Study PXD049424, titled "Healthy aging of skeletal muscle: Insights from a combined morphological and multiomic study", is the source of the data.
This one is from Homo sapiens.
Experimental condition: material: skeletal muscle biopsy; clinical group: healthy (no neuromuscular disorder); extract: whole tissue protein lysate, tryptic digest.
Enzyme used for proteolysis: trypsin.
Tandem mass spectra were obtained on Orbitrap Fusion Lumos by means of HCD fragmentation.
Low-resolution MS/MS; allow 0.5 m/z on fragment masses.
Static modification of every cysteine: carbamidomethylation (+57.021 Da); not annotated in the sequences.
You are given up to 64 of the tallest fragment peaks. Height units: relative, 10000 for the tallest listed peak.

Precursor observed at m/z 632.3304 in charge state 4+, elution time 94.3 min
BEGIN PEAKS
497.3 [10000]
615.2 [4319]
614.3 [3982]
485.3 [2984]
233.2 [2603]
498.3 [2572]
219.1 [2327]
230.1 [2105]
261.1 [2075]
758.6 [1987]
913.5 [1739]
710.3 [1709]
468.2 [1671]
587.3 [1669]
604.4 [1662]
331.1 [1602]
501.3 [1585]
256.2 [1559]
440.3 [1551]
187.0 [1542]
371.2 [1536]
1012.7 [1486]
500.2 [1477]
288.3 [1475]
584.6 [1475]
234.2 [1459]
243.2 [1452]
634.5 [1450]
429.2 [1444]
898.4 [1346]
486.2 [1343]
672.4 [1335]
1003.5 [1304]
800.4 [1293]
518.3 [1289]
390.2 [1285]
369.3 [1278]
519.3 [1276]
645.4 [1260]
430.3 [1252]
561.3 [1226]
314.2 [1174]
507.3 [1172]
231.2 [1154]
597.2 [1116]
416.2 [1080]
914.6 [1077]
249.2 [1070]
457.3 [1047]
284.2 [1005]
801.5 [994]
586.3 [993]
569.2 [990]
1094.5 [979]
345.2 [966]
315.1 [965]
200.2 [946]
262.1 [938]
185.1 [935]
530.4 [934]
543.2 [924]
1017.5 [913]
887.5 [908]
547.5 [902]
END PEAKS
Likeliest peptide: FLEYETDLTFVGVVGMLDPPRK
How sure: 99%
Modified residues: none
Error: +1.9 ppm
Cleavages seen: 8 of 21
Protein's organism: Homo sapiens
Observed mass: 2525.292 Da
Stretches of unproven order: F1-L2, Y4-D7, T9-F10, V11-V13, G15-D18, P19-K22
Matched peaks:
497.3 y4
233.2 a2
498.3 y4 iso1
261.1 b2
758.6 y14++
913.5 y8
1012.7 y9
243.2 b2-H2O
634.5 y12++
898.4 b7
390.2 b3
914.6 y8 iso1
1094.5 b9-H2O or y10-NH3